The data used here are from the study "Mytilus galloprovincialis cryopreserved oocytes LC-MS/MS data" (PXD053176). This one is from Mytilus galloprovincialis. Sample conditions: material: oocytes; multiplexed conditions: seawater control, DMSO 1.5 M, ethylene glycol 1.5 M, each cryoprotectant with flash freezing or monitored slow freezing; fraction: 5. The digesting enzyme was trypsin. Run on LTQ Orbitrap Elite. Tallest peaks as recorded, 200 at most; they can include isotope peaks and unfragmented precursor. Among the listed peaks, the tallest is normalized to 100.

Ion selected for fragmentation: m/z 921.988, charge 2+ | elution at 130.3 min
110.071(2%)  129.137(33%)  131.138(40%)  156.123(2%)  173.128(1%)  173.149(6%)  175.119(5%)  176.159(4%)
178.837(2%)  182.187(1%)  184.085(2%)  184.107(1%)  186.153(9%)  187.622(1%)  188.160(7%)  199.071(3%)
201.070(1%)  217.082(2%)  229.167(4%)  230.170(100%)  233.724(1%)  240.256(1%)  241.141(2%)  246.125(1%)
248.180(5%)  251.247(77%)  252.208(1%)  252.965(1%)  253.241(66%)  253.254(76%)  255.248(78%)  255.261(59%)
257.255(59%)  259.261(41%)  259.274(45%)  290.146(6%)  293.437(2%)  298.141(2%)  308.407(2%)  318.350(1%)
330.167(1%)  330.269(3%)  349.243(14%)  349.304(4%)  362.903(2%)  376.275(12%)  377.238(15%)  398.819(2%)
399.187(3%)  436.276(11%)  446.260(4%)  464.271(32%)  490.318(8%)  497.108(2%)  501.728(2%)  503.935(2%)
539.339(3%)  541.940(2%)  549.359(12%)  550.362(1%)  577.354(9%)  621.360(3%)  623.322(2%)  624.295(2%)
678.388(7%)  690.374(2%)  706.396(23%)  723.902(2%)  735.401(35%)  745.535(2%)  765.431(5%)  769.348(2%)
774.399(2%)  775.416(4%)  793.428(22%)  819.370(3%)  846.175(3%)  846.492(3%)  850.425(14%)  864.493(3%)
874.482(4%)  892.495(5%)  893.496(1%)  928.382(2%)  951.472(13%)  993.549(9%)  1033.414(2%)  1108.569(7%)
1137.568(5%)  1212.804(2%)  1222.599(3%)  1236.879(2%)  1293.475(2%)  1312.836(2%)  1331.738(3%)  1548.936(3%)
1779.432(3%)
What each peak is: 376.275 [y1]; 490.318 [y2]; 621.360 [y3]; 735.401 [y5]; 850.425 [y6]; 951.472 [y7]; 1137.568 [y9]; 377.238 [b1]; 464.271 [b2]; 577.354 [b3]; 706.396 [b4]; 793.428 [b5]; 892.495 [b6]; 993.549 [b7]; 1108.569 [b8]; 446.260 [b2-H2O]; 775.416 [b5-H2O]; 874.482 [b6-H2O]; 349.243 [a1]; 436.276 [a2]; 549.359 [a3]; 765.431 [a5]; 330.167 [int(SIE)]; 230.170 [cleaved tag]; 129.137 [tag reporter]; 131.138 [tag reporter]; 550.362 [a3 isotope]; 893.496 [b6 isotope]
Likeliest peptide: [+229.1629]-FSIESVTN[+0.9840]GGMNK[+229.1629] - high, 99%
Matched intensity: 40%
Bonds covered: 11 of 12
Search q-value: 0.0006
From protein: Protocadherin Fat 4 (MGAL_10B063064, A0A8B6DLH2)
Location: 560-572
Precursor neutral mass: 1841.961 Da
Residues whose order the peaks leave open: none